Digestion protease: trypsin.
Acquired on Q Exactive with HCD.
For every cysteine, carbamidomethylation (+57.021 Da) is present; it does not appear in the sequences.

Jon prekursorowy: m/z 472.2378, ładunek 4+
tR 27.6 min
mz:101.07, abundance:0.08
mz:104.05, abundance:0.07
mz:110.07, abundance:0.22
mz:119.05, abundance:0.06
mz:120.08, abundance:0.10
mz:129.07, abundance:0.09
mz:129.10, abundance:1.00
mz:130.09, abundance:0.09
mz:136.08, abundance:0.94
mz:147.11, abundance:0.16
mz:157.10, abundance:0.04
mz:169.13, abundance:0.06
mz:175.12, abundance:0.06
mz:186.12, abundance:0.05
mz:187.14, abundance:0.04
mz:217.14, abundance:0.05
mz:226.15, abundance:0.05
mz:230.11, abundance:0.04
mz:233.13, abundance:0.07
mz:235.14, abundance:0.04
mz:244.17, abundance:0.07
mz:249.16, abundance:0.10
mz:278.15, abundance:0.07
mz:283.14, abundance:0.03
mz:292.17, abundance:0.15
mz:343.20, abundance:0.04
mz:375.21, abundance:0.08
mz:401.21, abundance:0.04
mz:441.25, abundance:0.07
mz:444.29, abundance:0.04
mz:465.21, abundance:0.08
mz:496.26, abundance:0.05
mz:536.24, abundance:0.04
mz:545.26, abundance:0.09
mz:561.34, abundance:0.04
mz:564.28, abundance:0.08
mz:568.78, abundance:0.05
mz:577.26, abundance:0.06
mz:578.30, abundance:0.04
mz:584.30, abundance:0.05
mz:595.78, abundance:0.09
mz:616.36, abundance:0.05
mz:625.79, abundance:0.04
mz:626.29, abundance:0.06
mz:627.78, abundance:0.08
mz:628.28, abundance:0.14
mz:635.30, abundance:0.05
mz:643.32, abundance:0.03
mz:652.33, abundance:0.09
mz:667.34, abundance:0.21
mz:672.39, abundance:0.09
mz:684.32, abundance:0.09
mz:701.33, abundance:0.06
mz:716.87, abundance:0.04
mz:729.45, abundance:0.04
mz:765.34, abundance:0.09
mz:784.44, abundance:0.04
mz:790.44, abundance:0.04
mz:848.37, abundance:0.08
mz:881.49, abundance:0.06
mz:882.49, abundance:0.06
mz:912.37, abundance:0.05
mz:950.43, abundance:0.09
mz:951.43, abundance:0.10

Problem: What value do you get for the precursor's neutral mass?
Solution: It is 1884.922 Da, since (m/z − 1.00728) × 4 gives that value.

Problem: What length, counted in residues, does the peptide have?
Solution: Peptide length = 17 residues.

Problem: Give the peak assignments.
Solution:
129.10  y1-H2O
136.08  Y immonium
110.07  H immonium
147.11  y1
628.28  y5
765.34  y6
684.32  y12++
129.07  b2
652.33  y12-CH4SO++
130.09  y1-NH3
595.78  y11-CH4SO++
545.26  y10-CH4SO++
848.37  y7-CH4SO
101.07  a2
465.21  y4
627.78  y11++
564.28  y5-CH4SO
104.05  M immonium
701.33  y6-CH4SO
577.26  y10++
912.37  y7
790.44  b8
230.11  int TGA
343.20  int LTGA
401.21  y4-CH4SO

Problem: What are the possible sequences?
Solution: AGVYKLTGAIM[Oxidation]HYGNM[Oxidation]K (prob. 0.99)

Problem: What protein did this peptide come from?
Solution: Myosin-6 (MYH6, P13533), residues 348 to 364.